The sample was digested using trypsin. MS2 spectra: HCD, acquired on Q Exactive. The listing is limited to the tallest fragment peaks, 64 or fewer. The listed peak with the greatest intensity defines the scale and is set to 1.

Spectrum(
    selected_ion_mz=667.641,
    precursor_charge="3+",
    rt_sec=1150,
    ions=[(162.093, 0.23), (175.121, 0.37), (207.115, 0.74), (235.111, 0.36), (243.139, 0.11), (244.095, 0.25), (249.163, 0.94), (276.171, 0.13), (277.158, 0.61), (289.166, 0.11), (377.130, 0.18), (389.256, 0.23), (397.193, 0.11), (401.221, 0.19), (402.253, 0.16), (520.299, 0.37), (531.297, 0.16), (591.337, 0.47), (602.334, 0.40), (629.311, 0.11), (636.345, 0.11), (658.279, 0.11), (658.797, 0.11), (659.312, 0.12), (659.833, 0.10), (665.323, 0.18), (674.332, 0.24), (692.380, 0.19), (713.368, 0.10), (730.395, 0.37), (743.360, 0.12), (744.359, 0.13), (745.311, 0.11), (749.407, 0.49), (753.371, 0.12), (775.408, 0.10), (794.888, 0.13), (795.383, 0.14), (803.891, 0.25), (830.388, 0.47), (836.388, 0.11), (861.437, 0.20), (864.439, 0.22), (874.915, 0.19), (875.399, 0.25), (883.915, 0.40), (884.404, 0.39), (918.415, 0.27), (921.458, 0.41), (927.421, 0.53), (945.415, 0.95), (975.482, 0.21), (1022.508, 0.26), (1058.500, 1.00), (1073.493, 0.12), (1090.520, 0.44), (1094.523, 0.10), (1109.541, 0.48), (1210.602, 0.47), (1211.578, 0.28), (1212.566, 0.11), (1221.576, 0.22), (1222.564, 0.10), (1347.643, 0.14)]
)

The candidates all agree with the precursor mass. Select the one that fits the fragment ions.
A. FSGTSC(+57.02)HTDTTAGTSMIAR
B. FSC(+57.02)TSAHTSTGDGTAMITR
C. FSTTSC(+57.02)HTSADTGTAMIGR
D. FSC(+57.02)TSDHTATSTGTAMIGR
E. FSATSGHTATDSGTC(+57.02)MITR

Select B (FSC(+57.02)TSAHTSTGDGTAMITR).

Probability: 0.99
Ion assignments:
y1+	175.121
a2+	207.115
b2+	235.111
y2+	276.171
b3-H2O+	377.130
y3+	389.256
y4+	520.299
y5+	591.337
y13-H2O++	665.323
y13++	674.332
y6+	692.380
y15-H2O++	744.359
y7+	749.407
y15++	753.371
y16-H2O++	794.888
y16-NH3++	795.383
y16++	803.891
y8+	864.439
y17-NH3++	875.399
y18-H2O++	918.415
y9+	921.458
y18++	927.421
y10+	1022.508
y11+	1109.541
y13+	1347.643